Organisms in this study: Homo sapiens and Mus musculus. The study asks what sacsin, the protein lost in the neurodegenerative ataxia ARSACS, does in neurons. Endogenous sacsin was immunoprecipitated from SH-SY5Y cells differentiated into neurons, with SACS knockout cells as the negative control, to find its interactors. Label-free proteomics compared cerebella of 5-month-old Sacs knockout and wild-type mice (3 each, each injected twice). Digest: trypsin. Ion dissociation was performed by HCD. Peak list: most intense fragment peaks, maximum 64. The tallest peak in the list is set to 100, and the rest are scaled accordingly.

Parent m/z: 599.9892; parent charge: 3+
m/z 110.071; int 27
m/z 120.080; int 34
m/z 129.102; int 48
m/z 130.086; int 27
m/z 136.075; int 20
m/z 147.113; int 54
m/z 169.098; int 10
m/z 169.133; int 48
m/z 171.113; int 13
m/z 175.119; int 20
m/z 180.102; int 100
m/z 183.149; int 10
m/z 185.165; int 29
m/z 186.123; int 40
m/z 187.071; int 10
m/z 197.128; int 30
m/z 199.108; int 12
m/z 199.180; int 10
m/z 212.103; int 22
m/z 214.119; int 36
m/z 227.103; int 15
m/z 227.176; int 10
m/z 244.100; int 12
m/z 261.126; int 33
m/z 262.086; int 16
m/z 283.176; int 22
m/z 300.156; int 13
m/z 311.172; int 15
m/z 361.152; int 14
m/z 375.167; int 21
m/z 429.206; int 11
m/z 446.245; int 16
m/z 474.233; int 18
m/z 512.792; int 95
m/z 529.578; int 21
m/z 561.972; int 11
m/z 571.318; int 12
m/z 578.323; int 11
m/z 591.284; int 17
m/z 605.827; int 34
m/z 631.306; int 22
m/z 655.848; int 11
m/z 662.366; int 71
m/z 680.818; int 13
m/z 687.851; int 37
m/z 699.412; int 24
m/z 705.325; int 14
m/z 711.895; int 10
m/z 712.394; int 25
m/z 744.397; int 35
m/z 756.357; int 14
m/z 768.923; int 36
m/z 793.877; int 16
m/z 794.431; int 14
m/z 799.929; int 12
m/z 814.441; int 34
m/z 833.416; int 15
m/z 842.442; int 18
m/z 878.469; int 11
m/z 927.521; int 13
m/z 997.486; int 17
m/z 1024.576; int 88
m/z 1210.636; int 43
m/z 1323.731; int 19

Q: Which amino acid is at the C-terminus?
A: K = lysine.

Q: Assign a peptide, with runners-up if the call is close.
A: GGPVILADEIKNPAM[Oxidation]EK, probability 90%

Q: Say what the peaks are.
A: y1 = 147.113 | y1-H2O = 129.102 | y12++ = 687.851 | y13++ = 744.397 | y1-NH3 = 130.086 | y13-CH4SO++ = 712.394 | y11++ = 631.306 | a4 = 283.176 | b3 = 212.103 | y15++ = 842.442 | y5 = 591.284 | y7 = 833.416 | b4 = 311.172 | y6 = 705.325 | y15+++ = 561.972 | y12-CH4SO++ = 655.848
Probably co-isolated: IM[Oxidation]NVIGEPIDERGPIK (3+, m/z 599.66): b2 = 261.126 | b3 = 375.167 | y6 = 699.412 | y7 = 814.441 | y8 = 927.521 | y9 = 1024.576 | y11 = 1210.636 | y12 = 1323.731